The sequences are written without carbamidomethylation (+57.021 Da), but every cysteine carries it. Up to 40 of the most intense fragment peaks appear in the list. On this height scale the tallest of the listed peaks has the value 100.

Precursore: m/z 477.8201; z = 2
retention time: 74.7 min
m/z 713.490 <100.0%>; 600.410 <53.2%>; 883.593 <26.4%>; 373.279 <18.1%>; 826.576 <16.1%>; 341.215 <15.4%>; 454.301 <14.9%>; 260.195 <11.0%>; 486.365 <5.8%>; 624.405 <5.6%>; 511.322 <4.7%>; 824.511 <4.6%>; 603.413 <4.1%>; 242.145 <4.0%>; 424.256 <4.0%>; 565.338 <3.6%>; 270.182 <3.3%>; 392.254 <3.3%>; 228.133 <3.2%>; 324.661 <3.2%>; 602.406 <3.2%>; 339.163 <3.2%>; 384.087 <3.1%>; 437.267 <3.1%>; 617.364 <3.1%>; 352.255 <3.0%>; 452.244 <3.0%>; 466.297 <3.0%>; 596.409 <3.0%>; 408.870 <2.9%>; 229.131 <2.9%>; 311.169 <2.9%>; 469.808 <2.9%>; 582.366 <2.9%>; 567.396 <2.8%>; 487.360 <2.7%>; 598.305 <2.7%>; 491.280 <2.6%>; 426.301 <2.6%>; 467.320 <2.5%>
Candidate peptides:
1. AGIINIILK: 0.99
Chemical formula: C45H83N11O11
Share of listed intensity explained: 75%
Bonds covered: 7 of 8
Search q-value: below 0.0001
Residues the ladder does not order: L8-K9
Fragment matches: 713.490 [y6] | 600.410 [y5] | 883.593 [y8] | 373.279 [y3] | 826.576 [y7] | 341.215 [internal-IIN] | 454.301 [internal-IINI] | 260.195 [y2] | 486.365 [y4] | 565.338 [b6-NH3] | 228.133 [internal-IN] | 452.244 [b5-NH3] | 582.366 [b6]

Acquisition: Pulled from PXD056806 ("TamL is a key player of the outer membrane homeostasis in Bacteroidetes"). Biological source: Flavobacterium johnsoniae. The sample: medium: CYE medium. Cleavage enzyme: trypsin. What were the spectra measured on? timsTOF Pro.